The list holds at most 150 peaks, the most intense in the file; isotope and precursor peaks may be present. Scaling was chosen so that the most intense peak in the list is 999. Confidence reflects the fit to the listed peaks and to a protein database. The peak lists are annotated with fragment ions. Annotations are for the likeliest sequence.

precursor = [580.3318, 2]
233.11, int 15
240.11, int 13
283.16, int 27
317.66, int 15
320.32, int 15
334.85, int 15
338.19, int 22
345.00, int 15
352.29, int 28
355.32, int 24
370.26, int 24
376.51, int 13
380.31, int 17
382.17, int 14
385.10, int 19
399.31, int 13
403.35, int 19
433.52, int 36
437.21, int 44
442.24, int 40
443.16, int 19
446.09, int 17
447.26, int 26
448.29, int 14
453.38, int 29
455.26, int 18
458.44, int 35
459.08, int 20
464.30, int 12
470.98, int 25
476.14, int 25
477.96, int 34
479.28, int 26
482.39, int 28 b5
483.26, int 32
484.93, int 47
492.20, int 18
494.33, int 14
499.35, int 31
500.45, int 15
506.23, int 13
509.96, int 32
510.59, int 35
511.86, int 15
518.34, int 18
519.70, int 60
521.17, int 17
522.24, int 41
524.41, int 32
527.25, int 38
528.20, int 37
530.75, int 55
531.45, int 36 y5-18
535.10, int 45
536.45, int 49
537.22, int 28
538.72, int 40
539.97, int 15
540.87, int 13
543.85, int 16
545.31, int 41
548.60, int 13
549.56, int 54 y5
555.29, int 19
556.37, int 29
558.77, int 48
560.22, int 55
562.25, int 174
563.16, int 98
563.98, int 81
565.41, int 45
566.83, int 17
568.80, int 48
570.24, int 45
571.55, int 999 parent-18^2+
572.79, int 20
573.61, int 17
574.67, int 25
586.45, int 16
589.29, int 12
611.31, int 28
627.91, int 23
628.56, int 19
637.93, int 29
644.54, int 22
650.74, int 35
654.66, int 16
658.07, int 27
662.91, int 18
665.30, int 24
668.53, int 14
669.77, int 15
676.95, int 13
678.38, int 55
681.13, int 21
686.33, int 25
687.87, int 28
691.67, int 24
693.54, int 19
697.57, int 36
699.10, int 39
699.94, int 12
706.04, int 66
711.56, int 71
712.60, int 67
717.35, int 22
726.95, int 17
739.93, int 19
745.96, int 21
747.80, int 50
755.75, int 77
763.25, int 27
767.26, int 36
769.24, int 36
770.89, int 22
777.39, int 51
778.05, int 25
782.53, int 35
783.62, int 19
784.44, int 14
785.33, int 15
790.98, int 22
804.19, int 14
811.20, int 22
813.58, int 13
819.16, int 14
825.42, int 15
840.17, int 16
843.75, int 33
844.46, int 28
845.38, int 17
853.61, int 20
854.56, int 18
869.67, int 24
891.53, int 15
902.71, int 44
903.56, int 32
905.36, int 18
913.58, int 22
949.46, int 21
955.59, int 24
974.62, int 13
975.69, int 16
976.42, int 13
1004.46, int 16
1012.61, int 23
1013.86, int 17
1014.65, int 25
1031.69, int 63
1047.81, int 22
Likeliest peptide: ALSLPETLTSK [strong]
Molecular formula: C51H90N12O18
Monoisotopic mass: 1158.6496 Da
Mass error: -0.5 ppm
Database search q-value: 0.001
Protein match: Protein unc-79 homolog (Unc79, Q0KK59)
Position in protein: 1240-1250
Taxon: Mus musculus
Observed mass: 1158.649 Da

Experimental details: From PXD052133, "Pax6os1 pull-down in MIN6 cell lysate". The sample material stems from Mus musculus. Conditions of this sample: strain: MIN6; material: cell lysate; treatment: RNA pull-down; bait: Pax6os1 (heavy) mixed with Slc16a1 3' UTR control (light). The protease here was trypsin. Precursors were fragmented using CID; instrument: Orbitrap Fusion. The fragment scans are low resolution (about ±0.5 m/z).